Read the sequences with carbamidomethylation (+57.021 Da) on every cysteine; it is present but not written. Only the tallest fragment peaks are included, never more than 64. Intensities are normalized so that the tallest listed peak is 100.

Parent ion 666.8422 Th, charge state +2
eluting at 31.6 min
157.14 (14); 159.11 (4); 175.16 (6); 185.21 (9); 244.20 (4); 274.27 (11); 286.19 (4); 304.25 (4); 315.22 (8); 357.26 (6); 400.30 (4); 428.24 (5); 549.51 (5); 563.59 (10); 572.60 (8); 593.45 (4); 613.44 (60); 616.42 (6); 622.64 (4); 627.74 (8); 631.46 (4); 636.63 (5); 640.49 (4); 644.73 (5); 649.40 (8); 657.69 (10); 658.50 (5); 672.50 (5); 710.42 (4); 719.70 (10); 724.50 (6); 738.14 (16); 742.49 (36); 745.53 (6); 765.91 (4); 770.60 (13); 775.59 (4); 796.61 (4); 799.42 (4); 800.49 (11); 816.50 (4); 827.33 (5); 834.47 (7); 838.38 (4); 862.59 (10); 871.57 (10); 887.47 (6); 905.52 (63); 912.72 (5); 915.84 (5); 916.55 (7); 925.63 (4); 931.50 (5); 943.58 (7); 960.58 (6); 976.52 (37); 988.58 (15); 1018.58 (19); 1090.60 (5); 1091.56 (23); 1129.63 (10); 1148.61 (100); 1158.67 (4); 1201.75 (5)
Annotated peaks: a2+ or y1-H2O+ (157.14), y1+ (175.16), b2+ (185.21), y2-H2O+ (286.19), y2+ (304.25), b4+ (357.26), a5+ (400.30), b5+ (428.24), y5+ (613.44), y11++ (631.46), precursor-H2O++ (657.69), y6-H2O+ (724.50), y6+ (742.49), b8-H2O+ (799.42), y7-H2O+ (887.47), y7+ (905.52), y8+ (976.52), y9+ (1091.56), y10+ (1148.61), b11+ (1158.67)
First choice: ALGDAYEPLVER 99%
Error: -1.7 ppm | Explained intensity: 57% | Neutral mass: 1331.670 Da

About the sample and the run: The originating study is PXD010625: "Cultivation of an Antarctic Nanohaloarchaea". The sample: run type: fraction series; organism: Candidatus Nanohaloarchaeum antarcticus with Halorubrum lacusprofundi (enrichment co-culture); material: cells (whole cell protein extract); extract: SDS-PAGE gel slice, in-gel trypsin digest; fraction: gel slice 95-175 kDa. The digestion used trypsin. Mass spectrometer: Orbitrap Fusion Lumos. Fragment masses are of low resolution, good to about 0.5 m/z.